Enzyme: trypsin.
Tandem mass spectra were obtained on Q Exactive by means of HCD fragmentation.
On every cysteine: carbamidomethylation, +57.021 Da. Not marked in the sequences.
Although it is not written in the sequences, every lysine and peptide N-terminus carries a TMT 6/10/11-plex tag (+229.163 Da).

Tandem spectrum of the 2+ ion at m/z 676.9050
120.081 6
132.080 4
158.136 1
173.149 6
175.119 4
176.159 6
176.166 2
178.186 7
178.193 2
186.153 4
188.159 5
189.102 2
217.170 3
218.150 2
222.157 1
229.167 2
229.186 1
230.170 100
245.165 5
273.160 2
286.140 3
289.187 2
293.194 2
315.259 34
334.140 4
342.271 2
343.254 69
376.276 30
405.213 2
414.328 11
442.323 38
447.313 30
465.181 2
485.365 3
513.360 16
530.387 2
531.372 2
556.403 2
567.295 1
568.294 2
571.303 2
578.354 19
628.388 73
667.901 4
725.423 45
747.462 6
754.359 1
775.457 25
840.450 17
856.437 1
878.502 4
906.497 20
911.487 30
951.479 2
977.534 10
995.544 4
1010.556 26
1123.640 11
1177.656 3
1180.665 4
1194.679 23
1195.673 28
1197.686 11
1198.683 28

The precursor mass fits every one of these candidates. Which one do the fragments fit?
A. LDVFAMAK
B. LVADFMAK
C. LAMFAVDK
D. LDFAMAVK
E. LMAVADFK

Option: B; peptide: LVADFMAK.

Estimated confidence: confident, 99%
Peak labels:
imm(F) 120.081
tag ion 230.170
internal VAD 286.140
a1 315.259
internal ADF 334.140
b1 343.254
y1 376.276
a2 414.328
b2 442.323
y2 447.313
internal ADFM 465.181
a3 485.365
b3 513.360
y3 578.354
b4 628.388
prec-H2O++ 667.901
y4 725.423
a5 747.462
b5 775.457
y5 840.450
a6 878.502
b6 906.497
y6 911.487
b7 977.534
y7 1010.556